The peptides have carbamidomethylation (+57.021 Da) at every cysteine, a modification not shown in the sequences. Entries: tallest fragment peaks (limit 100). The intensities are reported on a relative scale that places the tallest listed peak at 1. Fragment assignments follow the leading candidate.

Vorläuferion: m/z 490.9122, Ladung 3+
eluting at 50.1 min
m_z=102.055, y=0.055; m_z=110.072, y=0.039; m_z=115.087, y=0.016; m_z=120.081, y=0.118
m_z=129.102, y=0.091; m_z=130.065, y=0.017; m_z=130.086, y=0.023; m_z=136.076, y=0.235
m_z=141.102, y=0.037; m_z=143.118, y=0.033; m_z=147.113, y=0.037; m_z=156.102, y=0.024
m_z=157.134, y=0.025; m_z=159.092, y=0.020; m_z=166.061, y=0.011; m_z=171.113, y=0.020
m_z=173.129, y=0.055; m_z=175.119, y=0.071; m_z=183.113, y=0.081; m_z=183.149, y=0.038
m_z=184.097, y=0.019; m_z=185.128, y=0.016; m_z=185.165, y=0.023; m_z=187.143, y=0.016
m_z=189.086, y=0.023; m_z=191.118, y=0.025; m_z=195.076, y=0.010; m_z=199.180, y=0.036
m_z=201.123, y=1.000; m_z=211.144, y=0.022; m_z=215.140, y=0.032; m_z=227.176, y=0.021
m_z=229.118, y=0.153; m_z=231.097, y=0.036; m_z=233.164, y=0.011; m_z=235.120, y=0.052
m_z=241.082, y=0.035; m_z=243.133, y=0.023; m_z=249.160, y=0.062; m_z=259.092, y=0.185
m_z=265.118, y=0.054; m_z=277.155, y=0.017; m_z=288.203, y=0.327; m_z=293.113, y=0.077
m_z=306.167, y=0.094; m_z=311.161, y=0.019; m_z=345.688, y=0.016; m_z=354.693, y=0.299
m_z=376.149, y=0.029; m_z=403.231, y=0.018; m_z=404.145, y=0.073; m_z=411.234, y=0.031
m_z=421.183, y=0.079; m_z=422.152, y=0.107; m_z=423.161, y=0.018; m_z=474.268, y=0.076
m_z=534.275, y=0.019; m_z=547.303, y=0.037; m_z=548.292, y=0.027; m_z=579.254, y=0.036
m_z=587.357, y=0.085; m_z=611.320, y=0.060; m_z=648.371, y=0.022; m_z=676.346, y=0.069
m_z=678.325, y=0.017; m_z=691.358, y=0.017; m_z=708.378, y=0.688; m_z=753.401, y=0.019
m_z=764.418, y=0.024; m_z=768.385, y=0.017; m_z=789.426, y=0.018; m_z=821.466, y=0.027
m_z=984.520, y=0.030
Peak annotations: 201.123 is a2; 708.378 is y6; 288.203 is y2; 354.693 is y6++; 136.076 is immonium Y; 259.092 is int(EE); 229.118 is b2; 422.152 is int(EEY); 306.167 is y5++; 421.183 is int(PHAD); 293.113 is int(EY); 474.268 is y4; 404.145 is int(EEY-H2O); 175.119 is y1; 249.160 is int(YI-CO); 611.320 is y5; 102.055 is immonium E; 265.118 is int(EY-CO); 235.120 is int(PH); 110.072 is immonium H; 183.149 is int(IP-CO); 231.097 is int(EE-CO); 241.082 is int(EE-H2O); 215.140 is int(LE-CO); 411.234 is y7++; 984.520 is y8; 821.466 is y7; 243.133 is int(LE); 211.144 is int(IP); 403.231 is y3; 277.155 is int(YI); 691.358 is y6-NH3; 345.688 is y6-H2O++
Candidates:
- DLEEYIPHADLR [99%]
Mods: none
Formula: C65H99N17O22
Calculated monoisotopic mass: 1469.7151 Da
Error: -0.2 ppm
Precursor neutral mass: 1469.715 Da
Residues the ladder does not order: D1-L2

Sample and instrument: For digestion, trypsin was used.